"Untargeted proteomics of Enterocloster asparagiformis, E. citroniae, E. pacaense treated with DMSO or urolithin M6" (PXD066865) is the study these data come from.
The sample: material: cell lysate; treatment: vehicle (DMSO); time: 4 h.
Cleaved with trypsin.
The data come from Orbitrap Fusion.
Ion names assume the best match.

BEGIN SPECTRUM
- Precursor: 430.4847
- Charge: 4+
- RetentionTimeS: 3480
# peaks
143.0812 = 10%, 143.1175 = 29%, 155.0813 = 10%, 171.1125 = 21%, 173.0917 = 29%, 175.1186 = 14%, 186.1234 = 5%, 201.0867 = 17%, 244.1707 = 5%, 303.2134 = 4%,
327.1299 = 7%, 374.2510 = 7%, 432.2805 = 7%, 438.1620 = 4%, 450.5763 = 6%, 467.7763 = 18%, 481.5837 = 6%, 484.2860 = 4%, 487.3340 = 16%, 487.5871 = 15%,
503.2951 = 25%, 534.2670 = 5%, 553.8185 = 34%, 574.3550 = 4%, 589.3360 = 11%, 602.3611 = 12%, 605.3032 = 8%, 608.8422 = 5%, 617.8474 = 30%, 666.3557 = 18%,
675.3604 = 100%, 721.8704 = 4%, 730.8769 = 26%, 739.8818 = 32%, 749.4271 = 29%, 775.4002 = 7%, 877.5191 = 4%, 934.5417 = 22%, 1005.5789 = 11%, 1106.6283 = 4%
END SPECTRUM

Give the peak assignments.
175.1186 -> y1 +R; 303.2134 -> y2 +K; 374.2510 -> y3 +A; 487.3340 -> y4 +L; 244.1707 -> y4²⁺; 602.3611 -> y5 +D; 749.4271 -> y6 +F; 877.5191 -> y7 +K; 934.5417 -> y8 +G; 467.7763 -> y8²⁺; 1005.5789 -> y9 +A; 503.2951 -> y9²⁺; 1106.6283 -> y10 +T; 553.8185 -> y10²⁺; 589.3360 -> y11²⁺ +A; 617.8474 -> y12²⁺ +G; 171.1125 -> b2 +VA; 608.8422 -> y12-H2O²⁺; 666.3557 -> y13-NH3²⁺; 730.8769 -> y14-NH3²⁺; 143.1175 -> a2; 143.0812 -> internal-AA; 155.0813 -> internal-AT-H2O; 173.0917 -> internal-AT; 186.1234 -> internal-GK; 201.0867 -> internal-AE

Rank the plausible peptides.
VAAENGATAGKFDLAKR, 0.99